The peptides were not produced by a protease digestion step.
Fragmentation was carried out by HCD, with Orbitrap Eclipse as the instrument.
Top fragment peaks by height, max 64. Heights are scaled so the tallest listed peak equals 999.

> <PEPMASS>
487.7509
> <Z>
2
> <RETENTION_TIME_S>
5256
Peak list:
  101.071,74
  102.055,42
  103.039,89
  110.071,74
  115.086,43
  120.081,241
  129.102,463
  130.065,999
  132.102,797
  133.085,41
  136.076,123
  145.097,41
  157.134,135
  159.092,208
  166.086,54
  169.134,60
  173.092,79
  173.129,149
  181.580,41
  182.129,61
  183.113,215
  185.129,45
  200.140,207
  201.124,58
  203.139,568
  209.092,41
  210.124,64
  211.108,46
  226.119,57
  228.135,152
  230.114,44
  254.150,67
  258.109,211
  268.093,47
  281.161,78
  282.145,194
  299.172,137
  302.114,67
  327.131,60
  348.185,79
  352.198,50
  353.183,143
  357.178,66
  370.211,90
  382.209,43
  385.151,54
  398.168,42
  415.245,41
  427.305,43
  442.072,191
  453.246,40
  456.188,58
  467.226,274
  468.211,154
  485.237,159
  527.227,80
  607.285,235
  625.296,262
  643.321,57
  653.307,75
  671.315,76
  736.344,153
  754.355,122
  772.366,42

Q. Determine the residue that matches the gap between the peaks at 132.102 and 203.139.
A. Gap of 71.037 observed, consistent with residue mass 71.037 for alanine (A).

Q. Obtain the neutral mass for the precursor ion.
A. It is 973.487 Da, since (m/z − 1.00728) × 2 gives that value.

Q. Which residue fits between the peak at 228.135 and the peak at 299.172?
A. The separation is 71.037, consistent with alanine (A) at residue mass 71.037.

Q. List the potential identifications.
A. QVAADWTAL 99%

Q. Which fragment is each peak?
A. 101.07 -> a1; 132.10 -> y1; 145.10 -> int(TA-CO); 159.09 -> Imm-W; 173.09 -> int(TA); 185.13 -> y2-H2O; 200.14 -> a2; 203.14 -> y2; 210.12 -> b2-H2O; 211.11 -> b2-NH3; 228.14 -> b2; 258.11 -> int(AAD); 281.16 -> b3-H2O; 282.15 -> b3-NH3; 299.17 -> b3; 302.11 -> int(DW); 352.20 -> b4-H2O; 353.18 -> b4-NH3; 357.18 -> int(VAAD); 370.21 -> b4; 467.23 -> b5-H2O; 468.21 -> b5-NH3; 485.24 -> b5; 643.32 -> a6; 653.31 -> b6-H2O; 671.32 -> b6; 754.36 -> b7-H2O; 772.37 -> b7

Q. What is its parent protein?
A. Myeloid differentiation primary response protein MyD88 (MYD88, Q99836), residues 42 to 50.

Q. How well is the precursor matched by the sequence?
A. theoretical_mz=487.7507; error=+0.4 ppm.